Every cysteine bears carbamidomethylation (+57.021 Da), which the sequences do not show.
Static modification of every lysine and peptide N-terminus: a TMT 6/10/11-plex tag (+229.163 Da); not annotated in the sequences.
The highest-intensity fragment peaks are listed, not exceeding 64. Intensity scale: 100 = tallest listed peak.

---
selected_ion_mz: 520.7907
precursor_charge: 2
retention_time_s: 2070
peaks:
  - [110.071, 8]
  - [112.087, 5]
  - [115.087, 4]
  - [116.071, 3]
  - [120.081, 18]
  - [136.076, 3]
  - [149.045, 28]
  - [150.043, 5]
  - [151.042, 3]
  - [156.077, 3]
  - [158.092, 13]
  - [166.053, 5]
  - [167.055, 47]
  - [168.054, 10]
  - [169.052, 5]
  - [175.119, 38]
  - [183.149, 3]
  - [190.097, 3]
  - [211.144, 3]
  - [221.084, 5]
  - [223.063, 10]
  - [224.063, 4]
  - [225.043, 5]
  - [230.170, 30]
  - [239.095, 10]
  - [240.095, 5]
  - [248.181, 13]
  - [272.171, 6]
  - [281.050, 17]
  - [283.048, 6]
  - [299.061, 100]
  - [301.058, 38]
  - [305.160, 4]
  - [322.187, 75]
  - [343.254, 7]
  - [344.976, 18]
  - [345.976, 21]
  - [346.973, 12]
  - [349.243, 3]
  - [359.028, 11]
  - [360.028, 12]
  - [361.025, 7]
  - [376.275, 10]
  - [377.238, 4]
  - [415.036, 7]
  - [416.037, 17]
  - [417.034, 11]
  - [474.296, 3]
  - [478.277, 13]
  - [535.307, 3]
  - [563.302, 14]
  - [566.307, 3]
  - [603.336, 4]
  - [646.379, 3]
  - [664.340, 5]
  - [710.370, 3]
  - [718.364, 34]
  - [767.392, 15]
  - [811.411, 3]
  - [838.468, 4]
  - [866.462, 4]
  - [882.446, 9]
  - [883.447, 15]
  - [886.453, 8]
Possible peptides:
#1 FGEFGVR (90%)
Formula: C46[13C]4H74N11[15N]O12; Monoisotopic mass: 1039.5654 Da; Bond coverage: 5 of 6; Source protein: Redox-sensing transcriptional repressor Rex (rex, A0A6P1ZL15); Organism: Oceanidesulfovibrio marinus; Observed mass: 1039.567 Da; Peptide ends: one end was not made by the enzyme; Order not fixed by the main ion series: G2-E3
Peak labels: 175.119 -> y1 | 478.277 -> y4 | 664.340 -> y6 | 377.238 -> b1 | 563.302 -> b3 | 710.370 -> b4 | 767.392 -> b5 | 866.462 -> b6 | 158.092 -> y1-NH3 | 349.243 -> a1 | 535.307 -> a3 | 838.468 -> a6 | 112.087 -> Imm-R-NH3 | 120.081 -> Imm-F | 230.170 -> cleaved tag

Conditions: The biological material was derived from Oceanidesulfovibrio marinus. The protease used was trypsin. Mass spectrometer: Q Exactive Plus. Fragmentation method: HCD.